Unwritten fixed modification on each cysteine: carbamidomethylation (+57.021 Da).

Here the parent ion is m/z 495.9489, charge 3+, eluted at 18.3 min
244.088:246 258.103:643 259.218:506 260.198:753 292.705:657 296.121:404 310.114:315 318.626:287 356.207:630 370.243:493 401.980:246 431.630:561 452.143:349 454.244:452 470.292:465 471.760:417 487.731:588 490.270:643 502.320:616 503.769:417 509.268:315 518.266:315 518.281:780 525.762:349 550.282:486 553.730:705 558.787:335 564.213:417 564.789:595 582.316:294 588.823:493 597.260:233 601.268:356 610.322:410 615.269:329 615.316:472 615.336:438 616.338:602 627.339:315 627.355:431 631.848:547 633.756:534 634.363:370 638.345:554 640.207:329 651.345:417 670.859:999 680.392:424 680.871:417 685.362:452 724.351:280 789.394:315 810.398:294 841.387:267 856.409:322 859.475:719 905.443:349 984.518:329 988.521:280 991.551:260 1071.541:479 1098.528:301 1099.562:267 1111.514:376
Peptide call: KQIQENDKLELK, confident, 99%
Mass error: +3.4 ppm; Explained intensity: 27%; Bonds covered: 7 of 11; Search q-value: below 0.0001; Residues the ladder does not order: K1-Q2, N6-D7, L9-E10, L11-K12
Explained peaks: [(260.198, "y2"), (502.320, "y4"), (859.475, "y7"), (988.521, "y8"), (558.787, "y9++"), (615.336, "y10++"), (370.243, "b3"), (627.339, "b5"), (856.409, "b7"), (984.518, "b8"), (1099.562, "y9-NH3"), (550.282, "y9-NH3++"), (670.859, "y11-NH3++"), (610.322, "b5-NH3"), (724.351, "b6-NH3"), (490.270, "parent-NH3+++")]

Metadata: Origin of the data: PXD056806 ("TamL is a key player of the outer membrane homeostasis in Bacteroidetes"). organism=Flavobacterium johnsoniae. Conditions of this sample: medium: CYE medium. Proteolytic enzyme: trypsin. Tandem mass spectra were obtained on timsTOF Pro.